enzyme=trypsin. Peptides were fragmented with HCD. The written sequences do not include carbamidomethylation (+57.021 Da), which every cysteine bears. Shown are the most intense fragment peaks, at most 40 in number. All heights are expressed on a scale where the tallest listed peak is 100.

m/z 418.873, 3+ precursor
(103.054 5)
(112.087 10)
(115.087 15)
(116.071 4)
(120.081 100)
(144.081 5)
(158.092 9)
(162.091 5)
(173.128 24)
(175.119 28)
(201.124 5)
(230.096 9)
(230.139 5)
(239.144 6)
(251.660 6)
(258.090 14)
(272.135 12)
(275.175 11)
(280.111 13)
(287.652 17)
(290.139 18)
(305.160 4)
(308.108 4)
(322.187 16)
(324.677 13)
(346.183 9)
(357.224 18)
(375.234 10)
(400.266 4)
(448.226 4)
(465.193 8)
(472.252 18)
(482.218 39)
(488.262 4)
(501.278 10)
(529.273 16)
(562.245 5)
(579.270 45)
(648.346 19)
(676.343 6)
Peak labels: {"175.119": "y(1)+", "322.187": "y(2)+", "482.218": "y(3)+", "579.270": "y(4)+", "290.139": "y(4)++", "201.124": "b(2)+", "357.224": "b(3)+", "472.252": "b(4)+", "529.273": "b(5)+", "676.343": "b(6)+", "158.092": "y(1)-NH3+", "305.160": "y(2)-NH3+", "465.193": "y(3)-NH3+", "562.245": "y(4)-NH3+", "173.128": "a(2)+", "501.278": "a(5)+", "648.346": "a(6)+", "230.096": "int PC-CO", "258.090": "int PC", "272.135": "int RN(+0.98)", "280.111": "int CF-CO", "308.108": "int CF", "112.087": "imm R-NH3", "120.081": "imm F"}
Assignment: SIRN(+0.98)GFPCFR
Est. probability: 0.99
Theoretical neutral mass: 1253.5975 Da | Backbone bonds with an ion: 8 of 9 | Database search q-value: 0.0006 | Residues the ladder does not order: S1-I2